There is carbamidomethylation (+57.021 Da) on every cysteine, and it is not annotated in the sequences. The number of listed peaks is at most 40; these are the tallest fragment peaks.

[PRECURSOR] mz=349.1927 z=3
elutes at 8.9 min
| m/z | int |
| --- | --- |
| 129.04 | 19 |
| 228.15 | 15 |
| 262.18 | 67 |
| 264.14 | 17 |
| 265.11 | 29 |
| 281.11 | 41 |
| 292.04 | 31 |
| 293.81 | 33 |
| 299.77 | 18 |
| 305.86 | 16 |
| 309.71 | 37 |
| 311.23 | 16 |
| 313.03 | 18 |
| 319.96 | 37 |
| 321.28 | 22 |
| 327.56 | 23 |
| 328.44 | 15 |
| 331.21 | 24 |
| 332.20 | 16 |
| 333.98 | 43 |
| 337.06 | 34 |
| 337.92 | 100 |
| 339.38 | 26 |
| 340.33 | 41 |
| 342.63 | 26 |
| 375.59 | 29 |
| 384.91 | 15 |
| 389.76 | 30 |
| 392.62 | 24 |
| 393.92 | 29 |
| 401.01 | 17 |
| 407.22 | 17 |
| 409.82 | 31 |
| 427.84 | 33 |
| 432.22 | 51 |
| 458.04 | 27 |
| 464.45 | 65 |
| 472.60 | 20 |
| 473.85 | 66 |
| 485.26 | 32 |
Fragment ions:
262.18 y2 +SR
281.11 y5++ +SVL
309.71 y6++ +G
485.26 b5
Proposed peptides:
1. (fo)-GDVKGSVLSR	0.50
Observed mass: 1044.556 Da

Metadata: The sample comes from Homo sapiens. The sample: material: cells; genotype: Flag-p62 K264Q (acetylation-mimic) expression; treatment: pull-down bait Flag-p62-K264Q; extract: Flag-M2 affinity purification. The digestion used trypsin. Acquisition details: instrument LTQ Orbitrap Elite, fragmentation CID. The fragment scans are low resolution (about ±0.5 m/z).